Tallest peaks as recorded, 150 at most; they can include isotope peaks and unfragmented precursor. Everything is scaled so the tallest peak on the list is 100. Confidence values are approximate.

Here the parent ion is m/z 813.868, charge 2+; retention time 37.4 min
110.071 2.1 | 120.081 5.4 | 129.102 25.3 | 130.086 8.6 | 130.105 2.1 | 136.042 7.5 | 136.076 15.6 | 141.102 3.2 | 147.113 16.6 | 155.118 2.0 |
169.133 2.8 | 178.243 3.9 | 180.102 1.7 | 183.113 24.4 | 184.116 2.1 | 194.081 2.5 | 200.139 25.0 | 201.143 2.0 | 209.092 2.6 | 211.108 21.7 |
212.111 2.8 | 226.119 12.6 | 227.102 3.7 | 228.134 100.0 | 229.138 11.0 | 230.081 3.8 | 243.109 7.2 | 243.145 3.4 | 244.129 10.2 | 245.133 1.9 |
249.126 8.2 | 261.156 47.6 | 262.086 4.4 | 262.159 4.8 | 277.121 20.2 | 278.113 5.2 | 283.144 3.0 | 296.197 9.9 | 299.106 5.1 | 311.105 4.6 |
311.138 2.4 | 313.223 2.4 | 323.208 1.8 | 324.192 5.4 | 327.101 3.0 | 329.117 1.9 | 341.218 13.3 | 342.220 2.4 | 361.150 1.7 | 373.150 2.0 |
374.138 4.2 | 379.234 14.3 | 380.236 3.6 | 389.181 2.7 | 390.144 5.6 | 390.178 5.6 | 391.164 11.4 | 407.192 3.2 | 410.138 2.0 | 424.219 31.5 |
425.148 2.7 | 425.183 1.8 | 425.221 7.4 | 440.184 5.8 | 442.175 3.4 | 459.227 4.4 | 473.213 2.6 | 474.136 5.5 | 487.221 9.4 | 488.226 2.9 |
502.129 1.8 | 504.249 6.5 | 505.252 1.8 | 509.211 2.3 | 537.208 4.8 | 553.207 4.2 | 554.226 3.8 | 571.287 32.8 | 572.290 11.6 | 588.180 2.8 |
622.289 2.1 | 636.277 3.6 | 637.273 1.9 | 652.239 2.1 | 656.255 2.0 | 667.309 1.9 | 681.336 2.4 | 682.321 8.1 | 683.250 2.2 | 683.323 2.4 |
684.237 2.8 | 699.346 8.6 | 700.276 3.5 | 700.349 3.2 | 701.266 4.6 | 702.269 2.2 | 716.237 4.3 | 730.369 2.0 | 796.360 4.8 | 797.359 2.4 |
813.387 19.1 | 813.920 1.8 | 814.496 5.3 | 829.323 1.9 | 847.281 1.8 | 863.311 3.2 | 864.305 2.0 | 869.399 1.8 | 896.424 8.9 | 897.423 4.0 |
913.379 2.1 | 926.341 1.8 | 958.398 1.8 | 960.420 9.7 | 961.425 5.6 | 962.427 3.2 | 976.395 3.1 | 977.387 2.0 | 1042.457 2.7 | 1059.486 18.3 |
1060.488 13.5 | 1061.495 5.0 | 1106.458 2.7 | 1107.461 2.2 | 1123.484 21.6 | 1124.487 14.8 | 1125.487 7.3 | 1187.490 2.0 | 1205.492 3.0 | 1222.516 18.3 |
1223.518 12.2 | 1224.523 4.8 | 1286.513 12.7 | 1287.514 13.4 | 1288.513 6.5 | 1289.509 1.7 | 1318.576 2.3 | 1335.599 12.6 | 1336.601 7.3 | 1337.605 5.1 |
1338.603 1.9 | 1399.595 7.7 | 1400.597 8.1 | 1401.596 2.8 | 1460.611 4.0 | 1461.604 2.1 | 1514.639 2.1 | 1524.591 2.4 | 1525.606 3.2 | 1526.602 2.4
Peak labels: y1+ +K 147.113 | y2+ +N 261.156 | y3+ +Y 424.219 | y4+ +F 571.287 | y5+ +Q 699.346 | y7+ +M(+15.99)N 960.420 | y8+ +Y 1123.484 | y9+ +M(+31.99) 1286.513 | y10+ +L 1399.595 | b2+ +LN 228.134 | b3+ +L 341.218 | b4+ +M(+31.99) 504.249 | b5+ +Y 667.309 | y1-H2O+ 129.102 | y1-NH3+ 130.086 | y2-H2O+ 243.145 | y2-NH3+ 244.129 | y5-NH3+ 682.321 | y6-NH3+ 796.360 | y7-CH4SO+ 896.424 | y8-CH4SO+ 1059.486 | y8-NH3+ 1106.458 | y9-CH4SO+ 1222.516 | y10-CH4SO+ 1335.599 | b2-NH3+ 211.108 | b3-H2O+ 323.208 | b3-NH3+ 324.192 | b4-NH3+ 487.221 | a2+ 200.139 | a3+ 313.223 | int(NQ) 243.109 | int(LM(+31.99)-CO) 249.126 | int(M(+15.99)N) 262.086 | int(LM(+31.99)) 277.121 | int(YN) 278.113 | int(FY-CO) 283.144 | int(M(+31.99)Y-CO) 299.106 | int(YM(+15.99)) 311.105 | int(FY) 311.138 | int(M(+31.99)Y) 327.101 | int(M(+15.99)NQ) 390.144 | int(NQF) 390.178 | int(NLM(+31.99)) 391.164 | int(YM(+15.99)N) 425.148 | int(FYN) 425.183 | int(LM(+31.99)Y) 440.184 | int(M(+31.99)YM(+15.99)) 474.136 | int(M(+15.99)NQF) 537.208 | int(YM(+15.99)NQ) 553.207 | int(NLM(+31.99)Y) 554.226 | int(M(+31.99)YM(+15.99)N) 588.180 | Imm-F 120.081 | Imm-Y 136.076 | y1-H2O+ isotope 130.105 | a2+ isotope 201.143 | b2-NH3+ isotope 212.111 | b2+ isotope 229.138 | y2-NH3+ isotope 245.133 | y2+ isotope 262.159 | b3+ isotope 342.220 | y3+ isotope 425.221 | b4-NH3+ isotope 488.226 | b4+ isotope 505.252 | y4+ isotope 572.290 | y5-NH3+ isotope 683.323 | y5+ isotope 700.349 | y6-NH3+ isotope 797.359 | y7-CH4SO+ isotope 897.423 | y7+ isotope 961.425 | y7+ 2nd isotope 962.427 | y8-CH4SO+ isotope 1060.488 | y8-CH4SO+ 2nd isotope 1061.495 | y8-NH3+ isotope 1107.461 | y8+ isotope 1124.487 | y8+ 2nd isotope 1125.487 | y9-CH4SO+ isotope 1223.518 | y9-CH4SO+ 2nd isotope 1224.523 | y9+ isotope 1287.514 | y9+ 2nd isotope 1288.513 | y9+ 3rd isotope 1289.509 | y10-CH4SO+ isotope 1336.601 | y10-CH4SO+ 2nd isotope 1337.605 | y10-CH4SO+ 3rd isotope 1338.603 | y10+ isotope 1400.597 | y10+ 2nd isotope 1401.596
Best candidate: LNLM(+31.99)YM(+15.99)NQFYNK, fairly confident, 90%
Molecular formula: C72H107N17O22S2 | Calculated mass: 1625.7218 Da | Intensity explained: 77% | Precursor neutral mass: 1625.721 Da | Order not fixed by the main ion series: L1-N2, M6-N7

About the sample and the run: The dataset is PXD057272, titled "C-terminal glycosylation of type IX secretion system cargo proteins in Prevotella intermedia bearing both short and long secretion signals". The sample was obtained from Prevotella intermedia ATCC 25611 = DSM 20706. Experimental condition: strain: ATCC 25611; medium: brain-heart infusion and tryptic soy broth with hemin, vitamin K and cysteine; time: 24 h growth. Proteolysis was carried out with trypsin. Analysis was carried out on Orbitrap Fusion Lumos.